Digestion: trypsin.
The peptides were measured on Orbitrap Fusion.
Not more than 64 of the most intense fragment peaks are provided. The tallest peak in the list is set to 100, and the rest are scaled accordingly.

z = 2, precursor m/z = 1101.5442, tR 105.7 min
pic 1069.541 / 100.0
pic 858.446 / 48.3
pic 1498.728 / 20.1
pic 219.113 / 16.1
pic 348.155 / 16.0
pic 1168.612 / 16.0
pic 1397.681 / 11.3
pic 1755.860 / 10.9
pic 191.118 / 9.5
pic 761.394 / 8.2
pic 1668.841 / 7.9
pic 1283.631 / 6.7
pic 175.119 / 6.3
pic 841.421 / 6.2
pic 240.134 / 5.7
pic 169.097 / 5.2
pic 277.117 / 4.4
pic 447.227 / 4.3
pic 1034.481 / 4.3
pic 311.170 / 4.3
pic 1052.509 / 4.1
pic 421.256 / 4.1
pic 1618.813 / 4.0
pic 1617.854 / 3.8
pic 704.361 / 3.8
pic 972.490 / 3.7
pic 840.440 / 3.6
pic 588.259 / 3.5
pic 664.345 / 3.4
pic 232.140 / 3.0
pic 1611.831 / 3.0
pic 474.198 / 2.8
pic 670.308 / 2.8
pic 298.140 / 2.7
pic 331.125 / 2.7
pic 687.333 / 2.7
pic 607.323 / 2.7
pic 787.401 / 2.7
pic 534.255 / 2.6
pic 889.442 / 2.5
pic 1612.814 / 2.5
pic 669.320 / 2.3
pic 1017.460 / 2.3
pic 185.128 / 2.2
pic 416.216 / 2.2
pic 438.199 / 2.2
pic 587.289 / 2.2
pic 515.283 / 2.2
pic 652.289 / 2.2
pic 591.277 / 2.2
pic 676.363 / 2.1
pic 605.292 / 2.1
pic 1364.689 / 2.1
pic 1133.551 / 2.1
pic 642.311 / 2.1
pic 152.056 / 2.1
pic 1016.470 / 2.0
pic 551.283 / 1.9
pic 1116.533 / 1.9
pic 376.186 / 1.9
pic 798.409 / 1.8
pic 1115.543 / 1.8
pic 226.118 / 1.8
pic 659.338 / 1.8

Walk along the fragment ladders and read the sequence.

The precursor, m/z 1101.5442 with charge state 2+, has neutral mass 2201.074 Da.

Reading from the C-terminal end, the y series starts at water plus a proton (19.018):
y1 175.119: +156.101 = R
y3 421.256: +246.137 = a gap consistent with F + V
y(n) 607.323: +186.067 = a gap consistent with W, or A + D, or E + G
y(n) 664.345: +57.022 = G
y(n) 761.394: +97.049 = P
y(n) 858.446: +97.052 = P
y(n) 972.490: +114.044 = N
y(n) 1069.541: +97.051 = P
y(n) 1168.612: +99.071 = V
y(n) 1283.631: +115.019 = D
y(n) 1397.681: +114.050 = N
y(n) 1498.728: +101.047 = T
y(n) 1668.841: +170.113 = a gap consistent with A + V, or G + L/I
y(n) 1755.860: +87.019 = S
Delta (MH+ - last y): 446.22 = residues left unassigned

b fragments, read from the N-terminus, starting with one proton (1.007):
b2 219.113: +218.106 = a gap consistent with A + F
b3 348.155: +129.042 = E
b4 447.227: +99.072 = V
b5 534.255: +87.028 = S
b6 591.277: +57.022 = G
b7 704.361: +113.084 = L/I
b(n) 1034.481: +330.120 = residues left unassigned
b(n) 1133.551: +99.070 = V

Sequence with mass gaps: <gap 218.106>EVSGLTNDVPNPPG<gap 186.067><gap 246.137>R. L = Leu or Ile.

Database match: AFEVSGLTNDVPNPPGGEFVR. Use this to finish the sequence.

Gap 218.106 -> AF (218.106)
Gap 186.067 -> GE (186.064)
Gap 246.137 -> FV (246.137)
Total: 2201.075 Da calculated, 2201.074 Da from the precursor.

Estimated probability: 99%
Peak assignments: y1 = 175.119 | a2 = 191.118 | b2 = 219.113 | internal FE = 277.117 | internal VPN = 311.170 | internal TND = 331.125 | b3 = 348.155 | internal FEV = 376.186 | y3 = 421.256 | internal PPGGE = 438.199 | b4 = 447.227 | b5 = 534.255 | b6 = 591.277 | y5 = 607.323 | y6 = 664.345 | a7 = 676.363 | b7 = 704.361 | y7 = 761.394 | b8-H2O = 787.401 | y8-H2O = 840.440 | y8-NH3 = 841.421 | y8 = 858.446 | y9 = 972.490 | b10-H2O = 1016.470 | b10-NH3 = 1017.460 | b10 = 1034.481 | y10-NH3 = 1052.509 | y10 = 1069.541 | b11-H2O = 1115.543 | b11 = 1133.551 | y11 = 1168.612 | y12 = 1283.631 | y13 = 1397.681 | y14 = 1498.728 | y16 = 1668.841 | y17 = 1755.860